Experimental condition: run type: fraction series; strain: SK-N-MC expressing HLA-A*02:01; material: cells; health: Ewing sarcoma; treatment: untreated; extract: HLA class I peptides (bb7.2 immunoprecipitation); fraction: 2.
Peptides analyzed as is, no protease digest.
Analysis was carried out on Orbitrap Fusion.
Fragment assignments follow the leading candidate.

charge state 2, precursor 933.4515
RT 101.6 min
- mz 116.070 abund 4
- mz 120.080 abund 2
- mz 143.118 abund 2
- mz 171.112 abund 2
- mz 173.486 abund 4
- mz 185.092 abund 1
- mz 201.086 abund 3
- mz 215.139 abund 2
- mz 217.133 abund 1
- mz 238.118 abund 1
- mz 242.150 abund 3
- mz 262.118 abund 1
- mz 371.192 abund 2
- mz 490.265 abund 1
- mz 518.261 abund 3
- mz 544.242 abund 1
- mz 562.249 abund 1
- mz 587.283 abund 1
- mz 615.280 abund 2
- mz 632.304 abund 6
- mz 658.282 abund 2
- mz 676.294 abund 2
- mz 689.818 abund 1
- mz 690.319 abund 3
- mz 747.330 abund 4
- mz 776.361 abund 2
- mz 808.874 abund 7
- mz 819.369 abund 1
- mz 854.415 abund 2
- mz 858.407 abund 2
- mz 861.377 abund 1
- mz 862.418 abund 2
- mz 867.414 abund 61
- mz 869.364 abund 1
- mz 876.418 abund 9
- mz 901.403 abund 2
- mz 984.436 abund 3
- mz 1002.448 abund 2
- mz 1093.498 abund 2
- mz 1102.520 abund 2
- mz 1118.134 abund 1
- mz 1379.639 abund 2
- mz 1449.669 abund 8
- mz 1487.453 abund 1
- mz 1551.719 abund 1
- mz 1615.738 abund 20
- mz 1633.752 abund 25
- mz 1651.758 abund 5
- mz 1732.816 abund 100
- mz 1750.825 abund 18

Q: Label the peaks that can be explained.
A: 116.070 (y1 +P); 215.139 (y2 +V); 171.112 (b2 +GL); 242.150 (b3 +A); 371.192 (b4 +E); 518.261 (b5 +F); 632.304 (b6 +N); 876.418 (b8 +PF); 1449.669 (b14); 1651.758 (b16 +TT); 1750.825 (b17 +V); 615.280 (b6-NH3); 858.407 (b8-H2O); 1633.752 (b16-H2O); 1732.816 (b17-H2O); 143.118 (a2); 490.265 (a5); 201.086 (internal-AE); 262.118 (internal-FN); 562.249 (internal-PFSET); 676.294 (internal-PFSETN); 120.080 (imm(F))

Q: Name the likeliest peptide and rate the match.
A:
  GLAEFNPFSETNAATTVP (99%)

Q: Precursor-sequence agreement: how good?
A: Compared with the calculated m/z (933.4494), the error amounts to +2.2 ppm.